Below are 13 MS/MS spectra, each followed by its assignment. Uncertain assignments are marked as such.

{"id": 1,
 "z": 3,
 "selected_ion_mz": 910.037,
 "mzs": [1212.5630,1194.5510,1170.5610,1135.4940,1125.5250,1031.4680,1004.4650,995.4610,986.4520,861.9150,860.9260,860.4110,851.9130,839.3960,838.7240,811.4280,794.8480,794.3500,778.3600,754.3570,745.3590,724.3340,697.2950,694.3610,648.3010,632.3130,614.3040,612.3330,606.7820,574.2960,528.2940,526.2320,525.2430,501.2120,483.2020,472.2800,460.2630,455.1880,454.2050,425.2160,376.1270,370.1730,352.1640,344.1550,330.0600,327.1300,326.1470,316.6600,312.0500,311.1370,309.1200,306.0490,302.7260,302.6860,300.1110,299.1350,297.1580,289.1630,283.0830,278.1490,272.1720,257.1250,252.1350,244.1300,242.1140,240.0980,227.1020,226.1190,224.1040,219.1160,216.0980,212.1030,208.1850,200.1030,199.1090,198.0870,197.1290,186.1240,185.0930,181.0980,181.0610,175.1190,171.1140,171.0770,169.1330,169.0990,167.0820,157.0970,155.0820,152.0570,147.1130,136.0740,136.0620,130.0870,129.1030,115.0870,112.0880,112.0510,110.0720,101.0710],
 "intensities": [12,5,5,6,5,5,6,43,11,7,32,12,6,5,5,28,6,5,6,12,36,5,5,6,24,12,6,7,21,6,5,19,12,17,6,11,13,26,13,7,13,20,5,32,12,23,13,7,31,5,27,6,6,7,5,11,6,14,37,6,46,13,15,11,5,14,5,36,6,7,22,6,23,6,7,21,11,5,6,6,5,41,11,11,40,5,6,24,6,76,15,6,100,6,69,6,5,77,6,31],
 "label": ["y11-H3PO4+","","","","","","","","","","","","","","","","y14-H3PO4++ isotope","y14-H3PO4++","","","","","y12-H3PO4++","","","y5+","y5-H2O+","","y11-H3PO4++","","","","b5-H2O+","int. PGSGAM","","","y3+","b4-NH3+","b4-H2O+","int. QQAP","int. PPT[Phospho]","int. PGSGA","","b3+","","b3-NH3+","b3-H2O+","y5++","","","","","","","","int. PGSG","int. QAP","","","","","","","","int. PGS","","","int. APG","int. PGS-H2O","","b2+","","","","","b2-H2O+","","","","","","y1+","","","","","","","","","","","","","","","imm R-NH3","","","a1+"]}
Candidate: QSQQAPGSGAMPPT[Phospho]PIGS[Phospho]EDGDRER
Conf.: fair, 75%
Next best: QSQQAPGS[Phospho]GAMPPTPIGS[Phospho]EDGDRER (speculative, 10%)
Too few site-determining ions to place the modification firmly.
Organism: Neurospora crassa

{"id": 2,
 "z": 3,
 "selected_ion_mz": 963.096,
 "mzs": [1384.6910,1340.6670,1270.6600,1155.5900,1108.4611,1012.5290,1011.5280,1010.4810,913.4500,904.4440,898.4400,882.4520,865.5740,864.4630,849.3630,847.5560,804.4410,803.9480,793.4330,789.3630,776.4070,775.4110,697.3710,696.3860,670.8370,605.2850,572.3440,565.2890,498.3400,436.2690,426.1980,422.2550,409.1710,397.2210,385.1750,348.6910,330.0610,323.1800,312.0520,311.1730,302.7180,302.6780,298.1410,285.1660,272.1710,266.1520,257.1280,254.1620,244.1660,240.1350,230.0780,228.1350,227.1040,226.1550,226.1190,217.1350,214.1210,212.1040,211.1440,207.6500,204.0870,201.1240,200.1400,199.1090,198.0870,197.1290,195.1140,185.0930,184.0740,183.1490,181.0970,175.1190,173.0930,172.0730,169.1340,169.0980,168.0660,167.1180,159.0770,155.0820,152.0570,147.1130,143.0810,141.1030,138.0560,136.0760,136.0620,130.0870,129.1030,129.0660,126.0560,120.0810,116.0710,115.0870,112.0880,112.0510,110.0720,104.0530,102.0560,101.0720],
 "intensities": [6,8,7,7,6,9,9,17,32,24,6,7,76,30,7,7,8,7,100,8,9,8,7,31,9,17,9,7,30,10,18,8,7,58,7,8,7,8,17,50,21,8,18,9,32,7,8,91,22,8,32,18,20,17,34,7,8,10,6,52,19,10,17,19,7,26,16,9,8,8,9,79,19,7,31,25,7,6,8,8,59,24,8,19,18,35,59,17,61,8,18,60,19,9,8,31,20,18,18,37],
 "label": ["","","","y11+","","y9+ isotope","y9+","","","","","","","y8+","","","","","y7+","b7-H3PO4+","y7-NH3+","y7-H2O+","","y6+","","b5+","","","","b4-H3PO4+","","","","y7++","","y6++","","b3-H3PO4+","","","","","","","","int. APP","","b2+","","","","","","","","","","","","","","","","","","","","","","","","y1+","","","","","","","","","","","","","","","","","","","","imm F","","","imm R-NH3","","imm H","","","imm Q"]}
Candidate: RPS[Phospho]IAT[Phospho]TSSSQNLDNGSFAPPSSIHR
Conf.: speculative, 25%
Next best: RPS[Phospho]IATTS[Phospho]SSQNLDNGSFAPPSSIHR (speculative, 20%); RPS[Phospho]IATT[Phospho]SSSQNLDNGSFAPPSSIHR (speculative, 20%); RPS[Phospho]IATTSS[Phospho]SQNLDNGSFAPPSSIHR (speculative, 15%)
Too few site-determining ions to place the modification firmly.

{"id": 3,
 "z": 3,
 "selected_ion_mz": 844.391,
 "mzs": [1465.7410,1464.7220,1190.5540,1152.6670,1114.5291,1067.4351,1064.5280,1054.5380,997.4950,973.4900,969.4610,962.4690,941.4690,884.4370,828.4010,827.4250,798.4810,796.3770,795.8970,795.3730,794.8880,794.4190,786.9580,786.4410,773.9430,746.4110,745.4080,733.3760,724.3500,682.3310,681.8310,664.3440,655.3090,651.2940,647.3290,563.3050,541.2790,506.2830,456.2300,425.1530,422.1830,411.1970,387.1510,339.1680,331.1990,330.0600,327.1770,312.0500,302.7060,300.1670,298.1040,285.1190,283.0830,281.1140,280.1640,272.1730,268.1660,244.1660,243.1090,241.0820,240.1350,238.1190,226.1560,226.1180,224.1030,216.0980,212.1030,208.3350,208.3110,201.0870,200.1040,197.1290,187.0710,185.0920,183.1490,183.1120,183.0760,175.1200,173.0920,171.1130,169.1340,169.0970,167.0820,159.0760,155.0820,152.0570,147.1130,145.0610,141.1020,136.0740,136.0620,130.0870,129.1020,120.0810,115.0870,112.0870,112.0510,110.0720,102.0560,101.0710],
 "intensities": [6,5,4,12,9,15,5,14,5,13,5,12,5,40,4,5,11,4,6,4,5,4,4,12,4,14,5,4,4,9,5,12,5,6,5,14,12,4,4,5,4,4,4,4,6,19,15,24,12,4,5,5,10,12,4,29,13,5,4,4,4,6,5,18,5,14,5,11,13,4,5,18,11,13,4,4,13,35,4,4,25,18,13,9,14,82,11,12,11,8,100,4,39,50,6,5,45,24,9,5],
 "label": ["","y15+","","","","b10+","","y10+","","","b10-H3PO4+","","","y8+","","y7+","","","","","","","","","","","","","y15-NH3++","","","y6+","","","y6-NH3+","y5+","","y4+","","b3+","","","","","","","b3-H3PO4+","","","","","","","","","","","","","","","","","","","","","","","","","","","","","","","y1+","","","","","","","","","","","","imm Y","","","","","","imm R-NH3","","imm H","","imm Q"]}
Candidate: S[Phospho]RTPMTGQGAPAGGQGIGYTGPPHR
Conf.: tentative, 50%
Next best: SRT[Phospho]PMTGQGAPAGGQGIGYTGPPHR (speculative, 35%)
Too few site-determining ions to place the modification firmly.
Organism: Neurospora crassa

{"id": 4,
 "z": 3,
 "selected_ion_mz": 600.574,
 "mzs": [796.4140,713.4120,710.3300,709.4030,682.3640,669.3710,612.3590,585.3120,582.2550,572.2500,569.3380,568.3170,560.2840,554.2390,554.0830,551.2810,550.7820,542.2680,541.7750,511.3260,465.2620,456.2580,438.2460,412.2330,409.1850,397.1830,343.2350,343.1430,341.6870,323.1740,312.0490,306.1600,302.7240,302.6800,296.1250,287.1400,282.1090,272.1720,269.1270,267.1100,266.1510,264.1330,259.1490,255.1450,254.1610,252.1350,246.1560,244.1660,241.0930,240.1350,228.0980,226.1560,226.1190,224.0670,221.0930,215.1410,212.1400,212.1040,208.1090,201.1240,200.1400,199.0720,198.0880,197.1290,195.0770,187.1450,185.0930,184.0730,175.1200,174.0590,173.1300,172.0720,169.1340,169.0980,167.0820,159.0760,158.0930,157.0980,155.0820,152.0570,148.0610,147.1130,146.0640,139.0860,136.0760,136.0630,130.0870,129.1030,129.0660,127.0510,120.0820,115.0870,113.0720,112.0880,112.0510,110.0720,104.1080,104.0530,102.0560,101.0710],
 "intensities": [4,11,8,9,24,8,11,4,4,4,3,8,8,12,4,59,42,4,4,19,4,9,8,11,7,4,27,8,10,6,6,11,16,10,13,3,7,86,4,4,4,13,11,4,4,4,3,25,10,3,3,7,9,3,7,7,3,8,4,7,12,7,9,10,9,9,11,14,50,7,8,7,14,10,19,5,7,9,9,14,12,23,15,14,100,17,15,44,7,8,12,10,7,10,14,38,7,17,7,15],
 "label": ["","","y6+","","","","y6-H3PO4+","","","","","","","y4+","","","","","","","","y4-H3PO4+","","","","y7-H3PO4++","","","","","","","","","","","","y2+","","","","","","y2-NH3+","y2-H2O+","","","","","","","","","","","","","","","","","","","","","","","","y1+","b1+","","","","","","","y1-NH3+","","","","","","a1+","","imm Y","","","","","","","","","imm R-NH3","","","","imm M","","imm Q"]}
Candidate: [Acetyl]-MYGTGTGAQT[Phospho]GVTT[Phospho]PR
Conf.: tentative, 50%
Next best: [Acetyl]-MYGTGTGAQT[Phospho]GVT[Phospho]TPR (speculative, 30%)
Too few site-determining ions to place the modification firmly.
Organism: Neurospora crassa

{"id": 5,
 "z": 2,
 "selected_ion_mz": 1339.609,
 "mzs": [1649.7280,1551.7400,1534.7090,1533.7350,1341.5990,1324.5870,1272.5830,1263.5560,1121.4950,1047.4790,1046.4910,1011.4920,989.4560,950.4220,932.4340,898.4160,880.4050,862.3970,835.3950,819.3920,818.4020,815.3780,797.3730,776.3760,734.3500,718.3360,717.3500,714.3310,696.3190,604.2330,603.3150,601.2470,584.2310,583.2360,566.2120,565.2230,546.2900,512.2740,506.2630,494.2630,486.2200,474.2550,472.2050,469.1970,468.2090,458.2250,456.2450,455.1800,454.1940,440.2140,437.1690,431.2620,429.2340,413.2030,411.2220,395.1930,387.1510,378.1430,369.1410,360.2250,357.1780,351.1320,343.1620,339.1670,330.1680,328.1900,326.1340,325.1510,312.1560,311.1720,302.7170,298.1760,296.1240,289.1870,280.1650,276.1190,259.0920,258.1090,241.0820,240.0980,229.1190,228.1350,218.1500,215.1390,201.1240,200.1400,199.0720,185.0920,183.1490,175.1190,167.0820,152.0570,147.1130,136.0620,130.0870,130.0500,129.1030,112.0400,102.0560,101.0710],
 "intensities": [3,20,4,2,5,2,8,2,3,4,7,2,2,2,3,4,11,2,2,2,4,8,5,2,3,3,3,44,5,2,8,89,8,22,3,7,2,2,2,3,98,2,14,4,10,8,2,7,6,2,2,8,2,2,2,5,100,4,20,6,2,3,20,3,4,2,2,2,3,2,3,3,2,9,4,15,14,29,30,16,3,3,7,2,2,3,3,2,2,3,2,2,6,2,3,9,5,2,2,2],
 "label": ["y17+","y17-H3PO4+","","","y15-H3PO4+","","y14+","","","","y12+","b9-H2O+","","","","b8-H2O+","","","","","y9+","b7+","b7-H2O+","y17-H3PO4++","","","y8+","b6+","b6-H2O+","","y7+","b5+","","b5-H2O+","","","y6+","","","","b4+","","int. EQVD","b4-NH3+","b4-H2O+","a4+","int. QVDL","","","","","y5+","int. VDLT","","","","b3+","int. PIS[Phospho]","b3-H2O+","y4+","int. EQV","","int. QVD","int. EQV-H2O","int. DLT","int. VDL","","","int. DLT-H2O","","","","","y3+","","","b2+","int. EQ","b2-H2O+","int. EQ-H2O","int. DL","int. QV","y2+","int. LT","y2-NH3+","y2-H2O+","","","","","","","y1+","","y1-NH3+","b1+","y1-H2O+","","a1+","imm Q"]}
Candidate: [Acetyl]-SEQVDLTTIPIS[Phospho]PEGGNTNGDAAAAK
Conf.: firm, 99%
PTMs: acetylation on the N-terminus and phosphorylation on S12; Organism: Neurospora crassa

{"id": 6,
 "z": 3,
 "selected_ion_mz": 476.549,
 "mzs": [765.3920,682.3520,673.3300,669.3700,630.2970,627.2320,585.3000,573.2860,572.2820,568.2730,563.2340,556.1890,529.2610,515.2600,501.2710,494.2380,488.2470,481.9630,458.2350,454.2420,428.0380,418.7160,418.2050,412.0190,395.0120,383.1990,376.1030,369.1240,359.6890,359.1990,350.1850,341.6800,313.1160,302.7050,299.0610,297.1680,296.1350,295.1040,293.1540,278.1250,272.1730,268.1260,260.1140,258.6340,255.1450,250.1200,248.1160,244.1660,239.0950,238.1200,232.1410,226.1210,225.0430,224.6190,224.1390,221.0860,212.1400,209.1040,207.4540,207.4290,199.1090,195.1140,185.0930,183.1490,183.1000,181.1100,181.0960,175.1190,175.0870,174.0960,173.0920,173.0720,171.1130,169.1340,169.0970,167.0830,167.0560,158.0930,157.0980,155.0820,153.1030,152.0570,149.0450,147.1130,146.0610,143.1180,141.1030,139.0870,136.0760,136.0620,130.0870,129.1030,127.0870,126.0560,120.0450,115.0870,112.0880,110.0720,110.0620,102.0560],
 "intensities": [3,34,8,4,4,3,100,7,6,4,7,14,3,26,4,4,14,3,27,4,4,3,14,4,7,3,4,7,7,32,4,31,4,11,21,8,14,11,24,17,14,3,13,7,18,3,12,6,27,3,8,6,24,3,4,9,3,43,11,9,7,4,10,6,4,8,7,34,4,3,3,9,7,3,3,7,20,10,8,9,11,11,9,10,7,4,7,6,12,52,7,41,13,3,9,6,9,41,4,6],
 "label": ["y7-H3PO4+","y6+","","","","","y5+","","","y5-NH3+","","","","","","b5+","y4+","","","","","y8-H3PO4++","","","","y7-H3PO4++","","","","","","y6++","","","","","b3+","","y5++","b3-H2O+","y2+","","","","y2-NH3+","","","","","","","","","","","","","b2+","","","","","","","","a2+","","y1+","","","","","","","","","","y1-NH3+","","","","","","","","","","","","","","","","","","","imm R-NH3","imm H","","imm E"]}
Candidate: HASPTAT[Phospho]PPESPR
Conf.: firm, 98%
PTMs: phosphorylation on T7; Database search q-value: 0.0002; Organism: Neurospora crassa

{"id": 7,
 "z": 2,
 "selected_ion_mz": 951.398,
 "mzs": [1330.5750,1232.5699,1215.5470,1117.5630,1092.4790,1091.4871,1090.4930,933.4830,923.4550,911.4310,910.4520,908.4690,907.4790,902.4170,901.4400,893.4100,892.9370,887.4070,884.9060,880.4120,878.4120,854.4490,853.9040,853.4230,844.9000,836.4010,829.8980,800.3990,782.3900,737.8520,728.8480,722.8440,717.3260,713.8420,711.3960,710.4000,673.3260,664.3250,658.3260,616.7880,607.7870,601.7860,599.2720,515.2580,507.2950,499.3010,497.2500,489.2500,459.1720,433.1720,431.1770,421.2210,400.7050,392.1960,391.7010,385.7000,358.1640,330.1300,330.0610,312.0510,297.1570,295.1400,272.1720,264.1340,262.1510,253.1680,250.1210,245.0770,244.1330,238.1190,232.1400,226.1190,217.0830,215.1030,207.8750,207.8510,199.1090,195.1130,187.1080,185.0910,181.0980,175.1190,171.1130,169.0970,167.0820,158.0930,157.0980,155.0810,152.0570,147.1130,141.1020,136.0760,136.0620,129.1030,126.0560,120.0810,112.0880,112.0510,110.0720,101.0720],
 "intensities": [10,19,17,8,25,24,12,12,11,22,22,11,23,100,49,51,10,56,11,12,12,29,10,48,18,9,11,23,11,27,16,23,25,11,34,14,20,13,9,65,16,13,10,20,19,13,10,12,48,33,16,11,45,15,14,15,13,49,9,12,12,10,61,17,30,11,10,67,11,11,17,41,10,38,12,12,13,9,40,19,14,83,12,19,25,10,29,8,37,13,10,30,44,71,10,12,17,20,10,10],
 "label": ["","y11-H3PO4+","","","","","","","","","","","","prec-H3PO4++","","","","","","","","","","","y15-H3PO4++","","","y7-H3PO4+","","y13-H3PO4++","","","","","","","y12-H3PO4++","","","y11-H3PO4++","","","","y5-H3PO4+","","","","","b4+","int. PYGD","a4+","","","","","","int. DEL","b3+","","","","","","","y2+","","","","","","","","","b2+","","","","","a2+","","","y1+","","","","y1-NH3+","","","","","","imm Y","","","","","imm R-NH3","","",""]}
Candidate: DVDELPYGDERPSS[Phospho]SR
Conf.: tentative, 60%
Next best: DVDELPYGDERPS[Phospho]SSR (speculative, 30%); DVDELPYGDERPSSS[Phospho]R (speculative, 5%)
Too few site-determining ions to place the modification firmly.
Organism: Neurospora crassa

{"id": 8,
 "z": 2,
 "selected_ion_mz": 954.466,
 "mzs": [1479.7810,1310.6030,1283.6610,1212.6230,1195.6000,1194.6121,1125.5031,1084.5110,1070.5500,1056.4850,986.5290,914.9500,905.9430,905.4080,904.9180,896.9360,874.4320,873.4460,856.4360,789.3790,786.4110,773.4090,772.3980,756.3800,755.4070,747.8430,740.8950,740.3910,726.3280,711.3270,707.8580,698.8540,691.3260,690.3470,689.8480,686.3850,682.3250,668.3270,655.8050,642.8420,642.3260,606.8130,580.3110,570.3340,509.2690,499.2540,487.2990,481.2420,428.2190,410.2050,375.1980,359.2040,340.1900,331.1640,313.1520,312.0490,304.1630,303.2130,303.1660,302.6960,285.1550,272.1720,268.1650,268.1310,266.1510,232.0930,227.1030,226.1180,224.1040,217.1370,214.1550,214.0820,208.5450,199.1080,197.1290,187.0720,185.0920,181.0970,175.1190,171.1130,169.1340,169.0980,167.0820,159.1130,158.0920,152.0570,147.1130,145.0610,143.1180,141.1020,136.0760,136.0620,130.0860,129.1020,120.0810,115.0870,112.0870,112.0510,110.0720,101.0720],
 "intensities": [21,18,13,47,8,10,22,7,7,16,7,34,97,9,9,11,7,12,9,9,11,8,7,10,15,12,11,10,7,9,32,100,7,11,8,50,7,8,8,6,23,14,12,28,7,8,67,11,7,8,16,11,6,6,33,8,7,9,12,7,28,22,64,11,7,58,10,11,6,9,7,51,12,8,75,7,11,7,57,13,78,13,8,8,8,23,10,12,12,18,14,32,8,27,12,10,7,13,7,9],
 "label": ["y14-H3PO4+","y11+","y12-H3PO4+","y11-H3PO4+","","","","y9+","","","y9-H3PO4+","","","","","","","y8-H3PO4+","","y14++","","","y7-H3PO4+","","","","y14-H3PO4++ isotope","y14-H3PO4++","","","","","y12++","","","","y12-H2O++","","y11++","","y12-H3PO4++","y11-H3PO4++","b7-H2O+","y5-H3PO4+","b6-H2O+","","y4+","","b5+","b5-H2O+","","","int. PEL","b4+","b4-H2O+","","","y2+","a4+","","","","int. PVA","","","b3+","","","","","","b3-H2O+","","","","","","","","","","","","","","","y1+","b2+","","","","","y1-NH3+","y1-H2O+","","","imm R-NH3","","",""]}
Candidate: SGSVPVAPELTSDT[Phospho]PSRK
Conf.: good, 85%
PTMs: phosphorylation on T14; Organism: Neurospora crassa

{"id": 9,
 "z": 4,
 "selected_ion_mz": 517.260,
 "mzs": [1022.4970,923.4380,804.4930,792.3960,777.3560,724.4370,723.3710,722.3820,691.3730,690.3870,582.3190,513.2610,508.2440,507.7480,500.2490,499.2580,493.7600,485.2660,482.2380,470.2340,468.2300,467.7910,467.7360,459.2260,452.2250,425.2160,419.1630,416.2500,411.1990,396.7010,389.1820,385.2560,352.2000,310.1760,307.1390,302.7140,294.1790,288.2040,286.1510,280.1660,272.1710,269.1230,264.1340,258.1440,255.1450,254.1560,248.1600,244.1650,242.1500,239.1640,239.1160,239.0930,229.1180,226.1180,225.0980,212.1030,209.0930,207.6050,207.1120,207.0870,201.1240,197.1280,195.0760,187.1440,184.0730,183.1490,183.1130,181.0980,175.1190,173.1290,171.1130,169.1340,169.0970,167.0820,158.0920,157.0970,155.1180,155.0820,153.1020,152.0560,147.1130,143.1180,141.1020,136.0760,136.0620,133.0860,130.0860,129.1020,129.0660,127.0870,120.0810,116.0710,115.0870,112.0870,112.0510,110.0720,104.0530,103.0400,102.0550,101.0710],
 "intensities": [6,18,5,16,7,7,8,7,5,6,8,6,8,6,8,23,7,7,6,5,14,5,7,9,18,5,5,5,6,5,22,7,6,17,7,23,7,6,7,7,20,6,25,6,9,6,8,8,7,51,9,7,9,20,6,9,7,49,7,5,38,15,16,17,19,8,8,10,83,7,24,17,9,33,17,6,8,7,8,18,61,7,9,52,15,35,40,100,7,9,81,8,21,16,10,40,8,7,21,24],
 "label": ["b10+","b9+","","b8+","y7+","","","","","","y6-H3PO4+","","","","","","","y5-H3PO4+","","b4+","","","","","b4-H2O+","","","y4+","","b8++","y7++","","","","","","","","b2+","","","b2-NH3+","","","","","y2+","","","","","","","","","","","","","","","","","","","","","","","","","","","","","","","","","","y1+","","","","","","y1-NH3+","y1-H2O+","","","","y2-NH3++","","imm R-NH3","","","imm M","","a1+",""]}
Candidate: ERPSPPAGMVVPAPPS[Phospho]PATK
Conf.: firm, 99%
PTMs: phosphorylation on S16; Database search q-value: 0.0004; Organism: Neurospora crassa

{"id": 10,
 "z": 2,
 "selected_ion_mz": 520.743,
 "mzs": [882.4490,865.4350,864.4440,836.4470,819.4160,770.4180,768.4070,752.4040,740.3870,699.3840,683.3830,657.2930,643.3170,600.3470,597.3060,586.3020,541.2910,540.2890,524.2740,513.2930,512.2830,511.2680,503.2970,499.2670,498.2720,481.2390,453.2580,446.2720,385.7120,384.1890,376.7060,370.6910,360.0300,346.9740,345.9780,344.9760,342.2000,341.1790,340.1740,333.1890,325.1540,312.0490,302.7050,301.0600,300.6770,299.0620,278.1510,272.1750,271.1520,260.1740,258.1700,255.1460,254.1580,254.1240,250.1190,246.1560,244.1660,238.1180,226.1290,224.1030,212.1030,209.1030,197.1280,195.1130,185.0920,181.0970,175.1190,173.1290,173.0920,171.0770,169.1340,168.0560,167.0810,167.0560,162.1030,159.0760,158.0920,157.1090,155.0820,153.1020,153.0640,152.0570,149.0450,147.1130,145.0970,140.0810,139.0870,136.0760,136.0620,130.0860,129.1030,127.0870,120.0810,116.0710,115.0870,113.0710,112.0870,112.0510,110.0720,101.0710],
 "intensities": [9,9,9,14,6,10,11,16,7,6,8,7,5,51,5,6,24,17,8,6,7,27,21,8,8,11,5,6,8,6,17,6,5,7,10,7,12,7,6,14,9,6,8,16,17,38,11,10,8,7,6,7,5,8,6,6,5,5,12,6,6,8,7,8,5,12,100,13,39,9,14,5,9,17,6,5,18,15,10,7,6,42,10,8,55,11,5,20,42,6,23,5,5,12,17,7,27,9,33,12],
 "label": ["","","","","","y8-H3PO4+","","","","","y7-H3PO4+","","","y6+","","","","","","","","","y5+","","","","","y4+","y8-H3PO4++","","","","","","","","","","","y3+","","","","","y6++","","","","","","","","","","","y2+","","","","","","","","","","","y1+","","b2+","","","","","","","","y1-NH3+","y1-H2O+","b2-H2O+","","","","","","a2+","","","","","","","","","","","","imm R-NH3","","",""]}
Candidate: TAST[Phospho]PGLSAR
Conf.: good, 95%
PTMs: phosphorylation on T4; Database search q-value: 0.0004; Organism: Neurospora crassa

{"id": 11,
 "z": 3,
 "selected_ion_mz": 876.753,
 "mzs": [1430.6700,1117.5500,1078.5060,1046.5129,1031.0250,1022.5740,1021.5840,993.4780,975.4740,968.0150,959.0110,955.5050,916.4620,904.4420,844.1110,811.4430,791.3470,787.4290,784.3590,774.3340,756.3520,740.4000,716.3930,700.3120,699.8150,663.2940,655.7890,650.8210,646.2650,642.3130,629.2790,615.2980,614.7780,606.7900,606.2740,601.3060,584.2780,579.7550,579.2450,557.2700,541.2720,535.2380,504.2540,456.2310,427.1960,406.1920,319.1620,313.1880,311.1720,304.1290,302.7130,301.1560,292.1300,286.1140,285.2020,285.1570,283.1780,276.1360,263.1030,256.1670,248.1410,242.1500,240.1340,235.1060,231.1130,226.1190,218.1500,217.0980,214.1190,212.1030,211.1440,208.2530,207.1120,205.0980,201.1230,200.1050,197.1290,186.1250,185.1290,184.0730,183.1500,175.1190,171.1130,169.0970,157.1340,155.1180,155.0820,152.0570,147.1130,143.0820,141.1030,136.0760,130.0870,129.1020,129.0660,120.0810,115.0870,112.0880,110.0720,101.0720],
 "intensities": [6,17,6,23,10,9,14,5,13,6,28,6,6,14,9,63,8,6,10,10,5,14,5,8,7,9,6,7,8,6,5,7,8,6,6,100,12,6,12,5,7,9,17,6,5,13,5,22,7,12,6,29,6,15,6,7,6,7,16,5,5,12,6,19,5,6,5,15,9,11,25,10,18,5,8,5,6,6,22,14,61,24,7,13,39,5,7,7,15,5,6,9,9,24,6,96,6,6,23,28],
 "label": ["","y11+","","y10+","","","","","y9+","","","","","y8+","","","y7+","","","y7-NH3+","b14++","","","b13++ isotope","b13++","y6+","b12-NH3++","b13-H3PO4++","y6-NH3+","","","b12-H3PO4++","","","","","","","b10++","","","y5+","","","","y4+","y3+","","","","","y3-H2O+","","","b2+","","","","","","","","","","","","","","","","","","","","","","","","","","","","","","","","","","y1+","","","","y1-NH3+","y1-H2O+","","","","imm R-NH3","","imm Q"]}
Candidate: RKS[Phospho]M[Oxidation]TNTGANVAALAAALQQESGDK
Conf.: tentative, 50%
Next best: RKSM[Oxidation]T[Phospho]NTGANVAALAAALQQESGDK (speculative, 25%); RKSM[Oxidation]TNT[Phospho]GANVAALAAALQQESGDK (speculative, 20%)
Too few site-determining ions to place the modification firmly.
Organism: Neurospora crassa

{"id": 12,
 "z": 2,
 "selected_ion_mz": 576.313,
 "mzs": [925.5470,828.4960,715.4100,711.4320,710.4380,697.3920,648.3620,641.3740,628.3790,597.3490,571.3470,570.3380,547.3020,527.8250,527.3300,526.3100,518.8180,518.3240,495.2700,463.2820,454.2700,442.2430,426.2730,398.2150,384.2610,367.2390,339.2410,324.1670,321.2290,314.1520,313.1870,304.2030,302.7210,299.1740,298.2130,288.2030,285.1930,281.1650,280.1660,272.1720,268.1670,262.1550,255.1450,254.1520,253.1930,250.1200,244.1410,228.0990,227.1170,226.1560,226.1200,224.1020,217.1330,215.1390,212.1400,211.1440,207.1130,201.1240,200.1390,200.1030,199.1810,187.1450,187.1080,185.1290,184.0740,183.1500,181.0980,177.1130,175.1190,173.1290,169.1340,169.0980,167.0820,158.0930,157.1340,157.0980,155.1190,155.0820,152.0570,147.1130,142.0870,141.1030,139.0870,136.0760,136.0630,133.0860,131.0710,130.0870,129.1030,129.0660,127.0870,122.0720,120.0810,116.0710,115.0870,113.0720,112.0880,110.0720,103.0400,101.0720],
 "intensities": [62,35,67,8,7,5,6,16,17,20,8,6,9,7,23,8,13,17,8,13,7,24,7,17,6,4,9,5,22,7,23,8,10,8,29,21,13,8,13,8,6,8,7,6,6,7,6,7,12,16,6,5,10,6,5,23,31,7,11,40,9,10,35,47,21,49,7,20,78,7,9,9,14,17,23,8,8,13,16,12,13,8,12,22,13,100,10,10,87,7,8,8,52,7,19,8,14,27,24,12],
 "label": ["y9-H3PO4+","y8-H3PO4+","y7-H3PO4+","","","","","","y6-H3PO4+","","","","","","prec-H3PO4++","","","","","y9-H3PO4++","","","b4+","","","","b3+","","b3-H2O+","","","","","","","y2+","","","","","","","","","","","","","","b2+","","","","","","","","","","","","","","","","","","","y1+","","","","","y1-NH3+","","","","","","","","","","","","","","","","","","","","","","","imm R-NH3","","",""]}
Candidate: KPLSGTLS[Phospho]IR
Conf.: tentative, 55%
Next best: KPLSGT[Phospho]LSIR (tentative, 40%)
Too few site-determining ions to place the modification firmly.
Organism: Neurospora crassa

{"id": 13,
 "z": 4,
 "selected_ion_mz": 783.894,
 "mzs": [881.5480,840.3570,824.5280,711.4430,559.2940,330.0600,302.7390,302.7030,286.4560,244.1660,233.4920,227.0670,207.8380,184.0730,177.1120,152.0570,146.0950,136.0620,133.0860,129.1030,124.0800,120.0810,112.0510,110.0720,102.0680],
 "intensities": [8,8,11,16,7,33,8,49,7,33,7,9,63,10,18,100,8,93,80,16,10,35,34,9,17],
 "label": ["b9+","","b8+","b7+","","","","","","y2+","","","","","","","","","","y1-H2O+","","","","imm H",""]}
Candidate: KLGLDAILGQSSTAVSNTDGKTSPVGSHS[Phospho]PK
Conf.: speculative, 30%
Next best: KLGLDAILGQSSTAVSNTDGKTS[Phospho]PVGSHSPK (speculative, 10%); KLGLDAILGQSSTAVSNTDGKTSPVGS[Phospho]HSPK (speculative, 5%)
Too few site-determining ions to place the modification firmly.

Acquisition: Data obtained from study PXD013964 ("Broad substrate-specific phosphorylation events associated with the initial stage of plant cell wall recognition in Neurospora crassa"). Derived from Neurospora crassa. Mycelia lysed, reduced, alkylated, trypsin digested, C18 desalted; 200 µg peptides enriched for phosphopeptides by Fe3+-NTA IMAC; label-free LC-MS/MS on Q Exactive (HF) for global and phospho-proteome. Proteolysis was carried out with trypsin.